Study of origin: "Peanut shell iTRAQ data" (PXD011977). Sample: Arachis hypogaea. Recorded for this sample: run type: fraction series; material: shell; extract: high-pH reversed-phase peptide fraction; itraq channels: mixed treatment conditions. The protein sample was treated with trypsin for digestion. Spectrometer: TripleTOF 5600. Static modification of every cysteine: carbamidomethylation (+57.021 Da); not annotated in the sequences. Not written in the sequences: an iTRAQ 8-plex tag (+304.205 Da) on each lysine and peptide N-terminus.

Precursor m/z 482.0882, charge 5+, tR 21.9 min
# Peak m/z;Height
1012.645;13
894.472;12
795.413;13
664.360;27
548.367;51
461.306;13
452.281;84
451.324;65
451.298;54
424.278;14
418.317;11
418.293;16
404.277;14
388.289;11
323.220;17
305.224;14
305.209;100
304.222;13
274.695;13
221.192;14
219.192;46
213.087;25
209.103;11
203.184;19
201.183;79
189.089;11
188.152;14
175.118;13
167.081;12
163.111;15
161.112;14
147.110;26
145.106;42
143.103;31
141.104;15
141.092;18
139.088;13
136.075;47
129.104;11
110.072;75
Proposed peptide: FPDMVHALKPNPK
ID confidence: high
Mods: only the fixed ones
Formula: C90[13C]21H180N27[15N]3O26S
Theoretical neutral mass: 2405.4021 Da
Precursor mass error: +1.0 ppm
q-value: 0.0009
Protein: Catalase (Ahy_A07g034852, A0A445CCX1)
Observed mass: 2405.405 Da
Stretches of unproven order: P2-D3, H6-N11
Assignments: 451.324 = y1, 548.367 = y2, 452.281 = b1, 664.360 = b3, 795.413 = b4, 894.472 = b5, 110.072 = immonium H